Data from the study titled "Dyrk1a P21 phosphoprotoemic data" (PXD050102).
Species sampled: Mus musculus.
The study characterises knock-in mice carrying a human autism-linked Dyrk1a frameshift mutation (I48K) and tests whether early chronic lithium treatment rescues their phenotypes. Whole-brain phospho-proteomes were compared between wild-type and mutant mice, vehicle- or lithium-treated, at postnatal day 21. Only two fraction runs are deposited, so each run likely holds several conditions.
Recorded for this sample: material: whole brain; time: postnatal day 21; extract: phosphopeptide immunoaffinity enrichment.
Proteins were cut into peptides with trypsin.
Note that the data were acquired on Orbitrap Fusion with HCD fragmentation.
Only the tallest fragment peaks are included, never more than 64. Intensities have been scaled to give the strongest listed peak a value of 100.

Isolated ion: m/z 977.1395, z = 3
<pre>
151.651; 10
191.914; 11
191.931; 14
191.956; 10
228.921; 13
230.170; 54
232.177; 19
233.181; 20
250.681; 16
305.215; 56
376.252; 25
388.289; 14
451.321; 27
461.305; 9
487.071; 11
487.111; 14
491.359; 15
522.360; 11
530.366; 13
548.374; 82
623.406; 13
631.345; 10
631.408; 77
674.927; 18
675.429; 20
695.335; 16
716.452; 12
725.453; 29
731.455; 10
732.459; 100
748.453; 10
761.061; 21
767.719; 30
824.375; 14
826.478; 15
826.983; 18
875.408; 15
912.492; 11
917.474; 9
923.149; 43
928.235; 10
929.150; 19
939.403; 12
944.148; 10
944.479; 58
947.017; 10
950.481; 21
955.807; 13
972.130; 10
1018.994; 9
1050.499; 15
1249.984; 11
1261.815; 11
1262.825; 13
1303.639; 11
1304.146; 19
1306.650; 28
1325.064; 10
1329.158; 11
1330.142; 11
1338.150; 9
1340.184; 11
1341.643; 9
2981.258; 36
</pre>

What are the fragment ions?
451.321 [y1 +K(+304.21)]; 548.374 [y2 +P]; 732.459 [y4 +PS]; 1261.815 [y6 +PK(+304.21)]; 631.408 [y6^2+]; 674.927 [y7^2+ +S]; 725.453 [y8^2+ +T]; 826.478 [y10^2+ +SD]; 376.252 [b1 +(+304.21)-A]; 695.335 [b4 +M(+15.99)GD]; 824.375 [b5 +E]; 939.403 [b6 +D]; 530.366 [y2-18]; 716.452 [y8-18^2+]; 947.017 [y13-98^2+]; 875.408 [b6-64]; 944.479 [prec-98^3+]; 955.807 [prec-64^3+]; 305.215 [cleaved tag]; 675.429 [y7^2+ M+1]; 826.983 [y10^2+ M+1]; 1262.825 [y6 M+1]

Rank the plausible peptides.
(+304.21)-AM(+15.99)GDEDS(+79.97)GDSDTSPK(+304.21)PSPK(+304.21)
Match confidence: almost certain